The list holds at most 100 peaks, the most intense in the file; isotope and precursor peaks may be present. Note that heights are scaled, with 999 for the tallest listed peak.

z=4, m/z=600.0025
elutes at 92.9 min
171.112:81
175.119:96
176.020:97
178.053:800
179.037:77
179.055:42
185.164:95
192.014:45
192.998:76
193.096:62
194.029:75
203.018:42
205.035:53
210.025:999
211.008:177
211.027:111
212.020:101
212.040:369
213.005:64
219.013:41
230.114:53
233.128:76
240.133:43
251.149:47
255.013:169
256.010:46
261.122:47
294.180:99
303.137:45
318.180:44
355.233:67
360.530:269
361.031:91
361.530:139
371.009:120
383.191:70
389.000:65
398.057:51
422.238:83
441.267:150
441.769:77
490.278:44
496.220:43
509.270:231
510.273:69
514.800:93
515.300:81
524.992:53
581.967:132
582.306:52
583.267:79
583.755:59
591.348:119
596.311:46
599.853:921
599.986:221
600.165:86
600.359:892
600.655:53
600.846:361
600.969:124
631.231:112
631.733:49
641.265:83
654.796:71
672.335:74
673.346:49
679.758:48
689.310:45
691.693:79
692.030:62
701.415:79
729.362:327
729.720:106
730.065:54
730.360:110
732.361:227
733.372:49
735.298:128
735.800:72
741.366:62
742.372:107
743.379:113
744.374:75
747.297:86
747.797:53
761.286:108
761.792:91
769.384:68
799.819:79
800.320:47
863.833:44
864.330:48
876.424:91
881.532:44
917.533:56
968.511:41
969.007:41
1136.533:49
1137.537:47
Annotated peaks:
294.18 y2
422.24 y4
509.27 y5
672.34 y6
729.36 y7
876.42 y8
1136.53 y10
631.23 b11 2+
679.76 b12 2+
761.29 b13 2+
510.27 y5 13C
631.73 b11 2+ 13C
730.36 y7 13C
761.79 b13 2+ 13C
1137.54 y10 13C
Interpretation: GTDKC[Carbamidomethyl]AC[Carbamidomethyl]SN[Deamidated]HEPYFGYSGAFK (confidence 0.80)

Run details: The study covers Homo sapiens and Mus musculus. Protein cleavage by trypsin. MS used: Q Exactive.